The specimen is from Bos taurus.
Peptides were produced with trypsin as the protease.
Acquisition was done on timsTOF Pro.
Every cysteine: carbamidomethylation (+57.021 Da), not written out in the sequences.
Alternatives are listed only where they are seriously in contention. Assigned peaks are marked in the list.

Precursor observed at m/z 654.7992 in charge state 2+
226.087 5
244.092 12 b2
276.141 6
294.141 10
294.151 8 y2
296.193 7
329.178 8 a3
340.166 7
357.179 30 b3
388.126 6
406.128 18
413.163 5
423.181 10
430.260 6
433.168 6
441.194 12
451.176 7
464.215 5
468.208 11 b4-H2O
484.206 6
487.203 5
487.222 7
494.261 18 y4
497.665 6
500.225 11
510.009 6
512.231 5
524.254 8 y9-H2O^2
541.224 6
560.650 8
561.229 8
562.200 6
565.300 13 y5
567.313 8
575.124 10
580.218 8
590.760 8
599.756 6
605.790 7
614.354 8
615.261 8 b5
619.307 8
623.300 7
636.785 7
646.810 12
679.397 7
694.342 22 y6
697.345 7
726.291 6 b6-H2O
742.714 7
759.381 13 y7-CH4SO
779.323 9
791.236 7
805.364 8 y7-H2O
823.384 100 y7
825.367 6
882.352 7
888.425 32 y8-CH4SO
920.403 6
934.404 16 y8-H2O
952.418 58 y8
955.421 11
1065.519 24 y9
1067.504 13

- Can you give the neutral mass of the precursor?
  The expression (m/z − 1.00728) × 2 evaluates to 1307.584 Da.

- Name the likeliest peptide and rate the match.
  ENLEEEATVM[+15.9949]K
Est. probability: 0.99
Other candidates: none found

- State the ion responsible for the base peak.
  Peak m/z 823.384 -> y7: the last 7 residues (EEATVMK), charge 1+.

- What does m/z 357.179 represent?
  m/z 357.179 is labelled b3, which refers to the first 3 residues (ENL), charge 1+.

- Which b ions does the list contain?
  b2, b3 and b5.